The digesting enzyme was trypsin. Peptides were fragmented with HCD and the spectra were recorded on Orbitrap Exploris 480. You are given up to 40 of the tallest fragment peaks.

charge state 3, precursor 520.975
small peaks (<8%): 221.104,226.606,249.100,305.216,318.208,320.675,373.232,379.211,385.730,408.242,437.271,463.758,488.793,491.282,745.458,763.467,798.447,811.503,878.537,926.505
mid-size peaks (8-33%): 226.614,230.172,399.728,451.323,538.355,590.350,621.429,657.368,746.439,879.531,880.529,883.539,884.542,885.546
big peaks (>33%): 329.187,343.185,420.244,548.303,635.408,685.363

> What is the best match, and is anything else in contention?
[+304.2071]-DQHLQPSK[+304.2071] (near certain)

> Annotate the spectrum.
* 305.216 = whole tag
* 318.208 = y3^2+
* 343.185 = b3^2+
* 373.232 = y4-H2O^2+
* 379.211 = int QHL
* 399.728 = b4^2+
* 420.244 = b1
* 451.323 = y1
* 463.758 = b5^2+
* 538.355 = y2
* 548.303 = b2
* 635.408 = y3
* 657.368 = a3
* 685.363 = b3
* 745.458 = y4-H2O
* 746.439 = y4-NH3
* 763.467 = y4
* 798.447 = b4
* 926.505 = b5

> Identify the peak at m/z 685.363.
m/z 685.363 is identified as b3, representing the first 3 residues (DQH), charge 1+.